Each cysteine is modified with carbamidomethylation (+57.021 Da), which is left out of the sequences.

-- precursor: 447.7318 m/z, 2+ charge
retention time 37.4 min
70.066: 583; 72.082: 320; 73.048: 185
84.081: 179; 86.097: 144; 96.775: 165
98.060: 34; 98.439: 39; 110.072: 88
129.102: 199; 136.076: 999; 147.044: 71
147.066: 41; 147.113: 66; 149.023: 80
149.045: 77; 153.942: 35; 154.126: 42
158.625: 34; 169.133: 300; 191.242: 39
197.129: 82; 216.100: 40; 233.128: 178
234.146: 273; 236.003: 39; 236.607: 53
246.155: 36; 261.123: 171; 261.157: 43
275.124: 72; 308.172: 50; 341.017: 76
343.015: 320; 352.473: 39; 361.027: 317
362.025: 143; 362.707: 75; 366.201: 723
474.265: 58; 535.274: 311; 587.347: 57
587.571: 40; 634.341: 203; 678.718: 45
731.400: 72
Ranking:
  YPVTAESK [high]
Modified residues: none | Elemental formula: C40H63N9O14 | Precursor error: -0.4 ppm | Backbone bonds with an ion: 5 of 7 | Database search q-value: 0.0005 | Organism: Bacillus subtilis | Observed mass: 893.449 Da
Fragment ions: 147.113 (y(1) +K); 234.146 (y(2) +S); 535.274 (y(5) +TAE); 634.341 (y(6) +V); 731.400 (y(7) +P); 366.201 (y(7)++); 261.123 (b(2) +YP); 129.102 (y(1)-H2O); 233.128 (a(2)); 169.133 (int. PV-CO); 197.129 (int. PV); 70.066 (immonium P); 72.082 (immonium V); 84.081 (immonium K-NH3); 136.076 (immonium Y)

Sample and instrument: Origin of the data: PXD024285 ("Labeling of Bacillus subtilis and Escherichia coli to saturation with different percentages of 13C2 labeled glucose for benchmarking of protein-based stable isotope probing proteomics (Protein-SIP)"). The study's record names Escherichia coli and Bacillus subtilis subsp. subtilis 6051-HGW. Sample conditions: strain: ATCC 6051; material: cells; medium: Bacillus minimal medium with glucose; treatment: glucose-2-13C labeling; dose: 0% 13C2 glucose (natural abundance). Cleavage enzyme: trypsin. MS instrument: Q Exactive Plus | fragmentation: HCD.